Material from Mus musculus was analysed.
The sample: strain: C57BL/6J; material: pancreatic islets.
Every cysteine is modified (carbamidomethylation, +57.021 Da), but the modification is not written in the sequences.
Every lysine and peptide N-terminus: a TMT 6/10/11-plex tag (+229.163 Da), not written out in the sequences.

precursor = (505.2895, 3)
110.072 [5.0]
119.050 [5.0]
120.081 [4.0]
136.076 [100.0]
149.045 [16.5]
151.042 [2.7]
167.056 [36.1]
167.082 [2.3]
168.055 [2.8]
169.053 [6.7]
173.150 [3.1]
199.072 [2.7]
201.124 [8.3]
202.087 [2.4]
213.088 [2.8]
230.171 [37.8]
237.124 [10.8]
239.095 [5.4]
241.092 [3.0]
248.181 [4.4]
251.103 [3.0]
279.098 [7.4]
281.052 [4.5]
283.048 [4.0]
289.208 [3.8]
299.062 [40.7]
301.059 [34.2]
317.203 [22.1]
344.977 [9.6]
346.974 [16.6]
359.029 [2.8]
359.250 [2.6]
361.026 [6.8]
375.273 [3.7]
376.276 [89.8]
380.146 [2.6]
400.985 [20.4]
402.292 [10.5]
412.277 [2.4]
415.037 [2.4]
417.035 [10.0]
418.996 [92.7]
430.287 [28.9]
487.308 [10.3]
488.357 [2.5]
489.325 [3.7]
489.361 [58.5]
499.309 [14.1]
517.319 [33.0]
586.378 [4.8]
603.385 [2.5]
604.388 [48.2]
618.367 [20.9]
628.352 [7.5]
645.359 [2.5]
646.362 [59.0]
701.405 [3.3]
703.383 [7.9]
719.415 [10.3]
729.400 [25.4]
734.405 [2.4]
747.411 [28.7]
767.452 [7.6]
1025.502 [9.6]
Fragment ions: y1 +K at 376.28 | y2 +L at 489.36 | y3 +N[+0.9840] at 604.39 | y4 +Y at 767.45 | b4 at 747.41 | b6 +YN[+0.9840] at 1025.50 | y1-NH3 at 359.25 | y3-H2O at 586.38 | b4-H2O at 729.40 | a4 at 719.42 | Imm-Y at 136.08 | cleaved tag at 230.17
Peptide: METRYN[+0.9840]LK
Estimated probability: 70%
Precursor neutral mass: 1512.847 Da